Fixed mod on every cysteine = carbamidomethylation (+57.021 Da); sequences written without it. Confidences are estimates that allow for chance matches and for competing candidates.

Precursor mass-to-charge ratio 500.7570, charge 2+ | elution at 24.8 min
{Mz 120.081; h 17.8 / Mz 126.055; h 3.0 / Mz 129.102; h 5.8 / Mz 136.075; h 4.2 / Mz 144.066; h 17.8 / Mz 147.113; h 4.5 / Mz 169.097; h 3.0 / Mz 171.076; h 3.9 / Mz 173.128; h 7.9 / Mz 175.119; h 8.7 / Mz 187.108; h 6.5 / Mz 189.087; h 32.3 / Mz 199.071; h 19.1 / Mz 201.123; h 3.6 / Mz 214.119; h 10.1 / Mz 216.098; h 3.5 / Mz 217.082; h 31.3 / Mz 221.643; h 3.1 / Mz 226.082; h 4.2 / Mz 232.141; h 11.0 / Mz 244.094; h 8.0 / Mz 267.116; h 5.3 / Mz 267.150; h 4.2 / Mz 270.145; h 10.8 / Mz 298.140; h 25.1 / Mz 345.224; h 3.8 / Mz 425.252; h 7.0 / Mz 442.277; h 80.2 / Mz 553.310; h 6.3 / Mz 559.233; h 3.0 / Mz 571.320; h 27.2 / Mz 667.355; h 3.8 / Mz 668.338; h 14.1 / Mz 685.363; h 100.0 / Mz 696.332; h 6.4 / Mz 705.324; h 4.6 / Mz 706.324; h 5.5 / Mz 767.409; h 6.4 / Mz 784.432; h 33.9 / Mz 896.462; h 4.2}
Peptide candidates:
#1 DTVNEPLGR - about even
#2 DTVNEPIGR - about even
Mass alone cannot separate the I and L versions.
Measured neutral mass: 999.499 Da
Peaks accounted for (top candidate): 685.363 [y6], 442.277 [y4], 784.432 [y7], 189.087 [a2], 217.082 [b2], 571.320 [y5], 298.140 [b3-H2O], 199.071 [b2-H2O], 668.338 [y6-NH3], 232.141 [y2], 214.119 [internal VN], 175.119 [y1], 244.094 [internal NE], 173.128 [internal TV-CO], 425.252 [y4-NH3], 767.409 [y7-NH3], 553.310 [y5-H2O], 226.082 [internal NE-H2O], 345.224 [y3], 667.355 [y6-H2O], 201.123 [internal TV], 216.098 [internal NE-CO], 221.643 [y4^2], 559.233 [b5]

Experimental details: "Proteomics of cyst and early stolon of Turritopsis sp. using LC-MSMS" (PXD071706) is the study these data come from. The digestion used trypsin. The peptide ions were fragmented by HCD; the mass spectrometer was LTQ Orbitrap.